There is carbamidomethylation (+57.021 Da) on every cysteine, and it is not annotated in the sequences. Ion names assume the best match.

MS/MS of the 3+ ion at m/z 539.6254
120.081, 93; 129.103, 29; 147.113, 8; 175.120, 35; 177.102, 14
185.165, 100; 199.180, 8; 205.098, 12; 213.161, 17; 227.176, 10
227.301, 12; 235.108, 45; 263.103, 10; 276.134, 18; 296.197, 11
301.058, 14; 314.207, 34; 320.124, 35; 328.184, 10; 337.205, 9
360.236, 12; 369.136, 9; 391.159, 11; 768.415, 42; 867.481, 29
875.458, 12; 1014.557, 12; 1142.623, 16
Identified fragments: y1 +R = 175.120 | y3 +GK = 360.236 | y6 +NFF = 768.415 | y7 +V = 867.481 | y8 +F = 1014.557 | y10 +GA = 1142.623 | b2 +LV = 213.161 | b3 +D = 328.184 | a2 = 185.165 | int. FG-CO = 177.102 | int. FG = 205.098 | int. DF-CO = 235.108 | int. DF = 263.103 | int. FGA = 276.134 | int. DFG = 320.124 | imm F = 120.081
Assignment: LVDFGAFVNFFGKR (confidence 99%)
Molecular formula: C79H113N19O18
Calculated monoisotopic mass: 1615.8511 Da
Mass error: +2.0 ppm
Explained intensity: 75%
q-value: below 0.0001
Organism: Paracoccus denitrificans
Measured neutral mass: 1615.854 Da
Order not fixed by the main ion series: L1-V2, G5-A6, N9-F11, G12-K13

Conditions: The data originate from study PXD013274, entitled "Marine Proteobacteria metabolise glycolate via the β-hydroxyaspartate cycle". Organism(s): Paracoccus denitrificans PD1222. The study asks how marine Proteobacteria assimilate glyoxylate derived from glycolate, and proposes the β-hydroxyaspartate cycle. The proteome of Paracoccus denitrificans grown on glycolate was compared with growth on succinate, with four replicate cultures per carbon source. Sample details: strain: PD1222; material: cells; time: mid-exponential phase; extract: SDS lysate, tryptic peptides (SP3). Proteolysis was carried out with trypsin. Analysis was carried out on Q Exactive.